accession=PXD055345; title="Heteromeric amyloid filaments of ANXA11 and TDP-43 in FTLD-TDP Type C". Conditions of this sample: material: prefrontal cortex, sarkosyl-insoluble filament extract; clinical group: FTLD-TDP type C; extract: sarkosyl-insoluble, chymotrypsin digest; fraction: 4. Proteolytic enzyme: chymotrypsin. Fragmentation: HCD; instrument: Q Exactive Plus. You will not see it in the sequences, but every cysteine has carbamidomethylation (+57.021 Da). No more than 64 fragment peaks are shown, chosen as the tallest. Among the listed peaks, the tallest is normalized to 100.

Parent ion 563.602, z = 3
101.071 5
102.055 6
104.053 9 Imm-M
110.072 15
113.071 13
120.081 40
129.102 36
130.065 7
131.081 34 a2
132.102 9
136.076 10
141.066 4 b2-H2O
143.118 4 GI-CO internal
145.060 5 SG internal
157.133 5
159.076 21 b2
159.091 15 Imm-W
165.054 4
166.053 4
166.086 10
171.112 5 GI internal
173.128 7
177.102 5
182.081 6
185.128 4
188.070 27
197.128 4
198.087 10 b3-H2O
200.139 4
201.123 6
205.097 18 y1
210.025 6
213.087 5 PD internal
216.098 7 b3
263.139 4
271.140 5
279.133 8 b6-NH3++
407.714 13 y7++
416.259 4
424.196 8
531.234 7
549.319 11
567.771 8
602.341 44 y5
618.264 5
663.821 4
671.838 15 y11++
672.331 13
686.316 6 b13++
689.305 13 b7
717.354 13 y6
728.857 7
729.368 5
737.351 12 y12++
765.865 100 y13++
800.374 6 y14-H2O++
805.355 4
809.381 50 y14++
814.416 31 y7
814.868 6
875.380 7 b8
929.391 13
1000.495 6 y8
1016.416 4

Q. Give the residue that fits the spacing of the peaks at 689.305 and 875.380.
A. Between the peaks lies a gap of 186.075, matching tryptophan (W), for which the residue mass is 186.079.

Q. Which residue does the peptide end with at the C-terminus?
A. W, tryptophan.

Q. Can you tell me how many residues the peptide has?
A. Residue count: 15.

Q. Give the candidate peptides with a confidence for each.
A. ASGMARDWPDARGIW
Certainty: 0.99